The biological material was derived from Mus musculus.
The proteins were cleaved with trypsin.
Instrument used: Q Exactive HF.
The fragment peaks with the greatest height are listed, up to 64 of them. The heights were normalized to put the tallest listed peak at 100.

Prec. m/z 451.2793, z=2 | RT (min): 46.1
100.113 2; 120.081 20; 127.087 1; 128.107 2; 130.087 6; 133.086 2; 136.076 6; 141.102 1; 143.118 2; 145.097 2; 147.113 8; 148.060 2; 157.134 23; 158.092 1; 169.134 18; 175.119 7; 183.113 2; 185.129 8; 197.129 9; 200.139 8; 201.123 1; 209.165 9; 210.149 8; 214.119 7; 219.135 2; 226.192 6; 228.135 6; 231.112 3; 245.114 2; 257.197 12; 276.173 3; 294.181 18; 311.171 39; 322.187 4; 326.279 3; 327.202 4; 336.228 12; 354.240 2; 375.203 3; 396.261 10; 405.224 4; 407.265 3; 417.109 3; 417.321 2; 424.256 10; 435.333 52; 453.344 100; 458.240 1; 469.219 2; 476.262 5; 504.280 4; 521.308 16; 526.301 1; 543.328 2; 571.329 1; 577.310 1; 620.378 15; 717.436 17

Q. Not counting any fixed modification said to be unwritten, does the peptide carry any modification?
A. No, none.

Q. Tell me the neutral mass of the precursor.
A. In daltons, 900.544, from (m/z − 1.00728) × 2.

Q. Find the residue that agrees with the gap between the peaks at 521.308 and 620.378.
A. That is a gap of 99.070, so it matches valine (V) (residue mass 99.068).

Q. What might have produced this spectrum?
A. LAPVNIFK [almost certain]

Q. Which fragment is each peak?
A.
imm(F) 120.081
y1-17 130.087
y1 147.113
a2 157.134
b2 185.129
y2-18 276.173
y2 294.181
internal PVN 311.171
internal VNI 327.202
internal NIF 375.203
y3 407.265
internal PVNI 424.256
y4-17 504.280
y4 521.308
y5 620.378
y6 717.436